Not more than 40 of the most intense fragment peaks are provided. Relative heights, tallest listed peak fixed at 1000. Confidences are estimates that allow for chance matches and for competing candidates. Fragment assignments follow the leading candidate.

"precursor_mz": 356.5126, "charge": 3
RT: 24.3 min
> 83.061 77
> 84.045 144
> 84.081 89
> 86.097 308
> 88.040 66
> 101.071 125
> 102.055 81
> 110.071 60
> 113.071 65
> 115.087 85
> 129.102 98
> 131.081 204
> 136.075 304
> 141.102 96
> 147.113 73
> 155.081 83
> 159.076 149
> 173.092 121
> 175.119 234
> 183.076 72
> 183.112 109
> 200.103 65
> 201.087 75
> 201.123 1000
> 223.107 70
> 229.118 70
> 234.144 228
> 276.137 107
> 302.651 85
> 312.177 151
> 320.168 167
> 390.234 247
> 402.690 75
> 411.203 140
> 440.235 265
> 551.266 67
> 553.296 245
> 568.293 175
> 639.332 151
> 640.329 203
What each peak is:
  175.119 y1 +R
  312.177 y2 +H
  440.235 y3 +Q
  568.293 y4 +Q
  639.332 y5 +A
  320.168 y5++
  229.118 b2 +DL
  551.266 y4-NH3
  276.137 y4-NH3++
  411.203 y7-H2O++
  88.040 a1
  201.123 a2
  173.092 EA-CO internal
  183.076 EA-H2O internal
  200.103 AQ internal
  201.087 EA internal
  84.045 immonium E-H2O
  86.097 immonium L/I
  101.071 immonium Q
  102.055 immonium E
  110.071 immonium H
Top candidate: DLEAAQQHR
Conf.: very strong
Mods: none | Formula: C43H70N16O16 | Calculated monoisotopic mass: 1066.5156 Da | Precursor error: +0.4 ppm | Bonds covered: 6 of 8 | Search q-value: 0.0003 | Species: Mus musculus

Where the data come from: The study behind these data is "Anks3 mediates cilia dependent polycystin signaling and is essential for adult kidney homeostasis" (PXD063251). Material from Mus musculus was analysed. Experimental condition: strain: Pkd1 flox/flox; Pax8rtTA; TetOCre; material: primary kidney cell culture; extract: anti-Anks3 immunoprecipitate, 75 kDa gel band. The enzyme used for digestion was trypsin. Mass spectrometer: Q Exactive Plus.